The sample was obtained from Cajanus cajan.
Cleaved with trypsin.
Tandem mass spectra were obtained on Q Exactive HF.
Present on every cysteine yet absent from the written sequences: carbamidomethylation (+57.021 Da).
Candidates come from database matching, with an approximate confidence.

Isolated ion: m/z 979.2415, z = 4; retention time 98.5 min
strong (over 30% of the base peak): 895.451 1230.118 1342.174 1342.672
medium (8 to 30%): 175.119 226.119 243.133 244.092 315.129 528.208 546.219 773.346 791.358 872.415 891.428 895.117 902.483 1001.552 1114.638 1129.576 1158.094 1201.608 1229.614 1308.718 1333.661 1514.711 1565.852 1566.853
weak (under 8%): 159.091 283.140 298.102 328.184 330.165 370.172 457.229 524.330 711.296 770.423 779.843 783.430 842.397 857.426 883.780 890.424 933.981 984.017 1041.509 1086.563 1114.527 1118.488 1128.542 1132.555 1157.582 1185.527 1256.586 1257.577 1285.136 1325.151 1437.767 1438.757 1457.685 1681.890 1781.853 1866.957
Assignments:
- y(22)^2 isotope, 1230.118
- y(24)^2, 1342.174
- y(8), 1001.552
- internal-PQ, 226.119
- y(22)^2, 1229.614
- y(7), 902.483
- b(8)-H2O, 872.415
- b(7), 791.358
- y(24)^3, 895.117
- y(20)^2 isotope, 1158.094
- y(13) isotope, 1566.853
- y(11), 1308.718
- internal-LE, 243.133
- b(3), 315.129
- y(13), 1565.852
- b(7)-H2O, 773.346
- y(24)-NH3^2, 1333.661
- y(9), 1114.638
- y(1), 175.119
- b(2), 244.092
- b(5)-NH3, 546.219
- b(8) isotope, 891.428
- y(20)^2, 1157.582
- y(15), 1866.957
- b(8), 890.424
- y(15)^2, 933.981
- y(4), 524.330
- y(13)^2, 783.430
- y(23)-NH3^2, 1285.136
- b(10), 1132.555
- b(3)-NH3, 298.102
- internal-LDV, 328.184
- internal-TLD, 330.165
- internal-PQGS, 370.172
- internal-PQG, 283.140
- internal-DVLE, 457.229
- y(12), 1437.767
- W immonium, 159.091
Ranking:
1) QDAFTLDVLEVPQGSGSGFVWDKEGHIVTNYHVIR	0.99
Elemental formula: C177H265N47O54
Theoretical neutral mass: 3912.9435 Da
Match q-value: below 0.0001
Protein: PDZ domain-containing protein (KK1_039388, A0A151R9Y8)
Residues: 135-169
Organism: Cajanus cajan
Measured neutral mass: 3912.937 Da
Order not fixed by the main ion series: Q1-D2, F4-D7, L9-E10, P12-Q13, G14-S15, G16-V20, W21-D22, G25-H26, T29-Y31, H32-I34